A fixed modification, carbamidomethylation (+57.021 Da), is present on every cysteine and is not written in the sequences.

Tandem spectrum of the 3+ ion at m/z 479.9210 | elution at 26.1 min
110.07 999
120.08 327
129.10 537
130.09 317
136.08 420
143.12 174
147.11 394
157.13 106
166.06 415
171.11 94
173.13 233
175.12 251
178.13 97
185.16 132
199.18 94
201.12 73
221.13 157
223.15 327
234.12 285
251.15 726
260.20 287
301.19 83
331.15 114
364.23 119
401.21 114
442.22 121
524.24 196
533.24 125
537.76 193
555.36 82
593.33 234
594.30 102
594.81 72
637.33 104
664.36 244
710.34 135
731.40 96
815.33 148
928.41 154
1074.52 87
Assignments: 147.11 [y1], 260.20 [y2], 593.33 [y5], 664.36 [y6], 401.21 [y7^2+], 1074.52 [y10], 537.76 [y10^2+], 442.22 [y12^3+], 251.15 [b2], 364.23 [b3], 637.33 [b6], 129.10 [y1-H2O], 130.09 [y1-NH3], 223.15 [a2], 110.07 [Imm-H], 120.08 [Imm-F]
What it could be:
- IHIASDHAGFELK (confidence 0.85)
Elemental formula: C65H100N18O19 | Bonds covered: 8 of 12 | Precursor neutral mass: 1436.741 Da | Order taken from the database: A4-D6, G9-E11

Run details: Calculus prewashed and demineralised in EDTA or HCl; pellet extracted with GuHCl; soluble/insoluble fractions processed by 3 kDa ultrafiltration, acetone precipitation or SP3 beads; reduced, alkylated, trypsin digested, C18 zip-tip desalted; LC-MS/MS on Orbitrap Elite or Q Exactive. Sample conditions: organism: Homo sapiens; material: ancient dental calculus; protein fraction: insoluble (GuHCl). The sample was digested using trypsin.